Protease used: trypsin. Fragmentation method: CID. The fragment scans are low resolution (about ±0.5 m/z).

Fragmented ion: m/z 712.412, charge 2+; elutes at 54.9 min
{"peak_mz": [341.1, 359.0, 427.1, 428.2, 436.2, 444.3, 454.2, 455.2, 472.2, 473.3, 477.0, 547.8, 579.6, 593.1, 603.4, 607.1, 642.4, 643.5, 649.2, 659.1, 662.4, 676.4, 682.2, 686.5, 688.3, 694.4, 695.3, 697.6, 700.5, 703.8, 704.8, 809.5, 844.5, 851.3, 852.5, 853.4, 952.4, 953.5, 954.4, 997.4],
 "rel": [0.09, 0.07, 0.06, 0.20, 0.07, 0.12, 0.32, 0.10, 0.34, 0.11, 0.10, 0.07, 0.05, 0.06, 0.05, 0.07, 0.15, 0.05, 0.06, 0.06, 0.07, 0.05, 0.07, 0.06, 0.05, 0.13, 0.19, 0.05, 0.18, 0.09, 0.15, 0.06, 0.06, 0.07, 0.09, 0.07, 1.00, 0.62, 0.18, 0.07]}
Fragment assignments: 428.2: y8^2, 952.4: y9, 477.0: y9^2, 359.0: b4, 472.2: b5, 341.1: b4-18, 454.2: b5-18, 444.3: a5, 455.2: b5-18 isotope, 473.3: b5 isotope
Candidate: LSGTIPPSLSNLPK - 0.90
Chemical formula: C64H110N16O20
Calculated monoisotopic mass: 1422.8082 Da
Matched intensity: 44%
Cleavages seen: 3 of 13
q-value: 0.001